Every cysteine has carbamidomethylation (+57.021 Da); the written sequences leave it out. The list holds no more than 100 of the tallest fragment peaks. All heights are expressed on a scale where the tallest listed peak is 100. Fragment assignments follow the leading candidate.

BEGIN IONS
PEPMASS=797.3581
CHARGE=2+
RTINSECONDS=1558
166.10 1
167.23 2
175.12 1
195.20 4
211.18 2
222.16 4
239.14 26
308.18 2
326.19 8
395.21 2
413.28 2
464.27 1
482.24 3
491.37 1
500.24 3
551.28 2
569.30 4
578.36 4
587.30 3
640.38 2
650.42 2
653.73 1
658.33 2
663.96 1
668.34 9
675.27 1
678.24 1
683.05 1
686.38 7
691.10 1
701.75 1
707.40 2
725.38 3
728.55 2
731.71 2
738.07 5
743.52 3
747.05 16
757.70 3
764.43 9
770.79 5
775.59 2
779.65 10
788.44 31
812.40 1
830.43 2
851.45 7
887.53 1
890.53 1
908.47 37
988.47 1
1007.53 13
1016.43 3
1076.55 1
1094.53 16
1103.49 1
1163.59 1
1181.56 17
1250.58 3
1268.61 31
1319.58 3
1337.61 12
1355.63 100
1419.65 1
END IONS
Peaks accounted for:
y1+ 175.12
y5+ 578.36
y6+ 707.40
y7+ 764.43
y8+ 851.45
y9+ 908.47
y10+ 1007.53
y11+ 1094.53
y12+ 1181.56
y13+ 1268.61
y14+ 1355.63
y15++ 747.05
b2+ 239.14
b3+ 326.19
b4+ 413.28
b5+ 500.24
b6+ 587.30
b7+ 686.38
b8+ 743.52
b9+ 830.43
b11+ 1016.43
b12+ 1103.49
b15+ 1419.65
y13-H2O+ 1250.58
y14-H2O+ 1337.61
y15-H2O++ 738.07
b2-NH3+ 222.16
b4-H2O+ 395.21
b5-H2O+ 482.24
b6-H2O+ 569.30
b7-H2O+ 668.34
b8-H2O+ 725.38
b9-H2O+ 812.40
a2+ 211.18
a7+ 658.33
precursor-H2O++ 788.44
ID: THSSSSVGSGESSQTR (almost certain, 99%)
PTMs: none
Chemical formula: C60H100N22O29
Error: -0.6 ppm
Matched intensity: 87%
Taxon: Pogona vitticeps
Order taken from the database: S13-T15

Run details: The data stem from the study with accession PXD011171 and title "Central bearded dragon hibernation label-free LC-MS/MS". The biological material was derived from Pogona vitticeps. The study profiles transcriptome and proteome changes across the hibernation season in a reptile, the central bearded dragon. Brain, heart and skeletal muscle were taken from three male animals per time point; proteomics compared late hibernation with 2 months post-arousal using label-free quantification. The protein sample was treated with trypsin for digestion. Instrument for these spectra: Orbitrap Fusion Lumos. Fragments were measured at unit resolution, so match them within 0.5 m/z.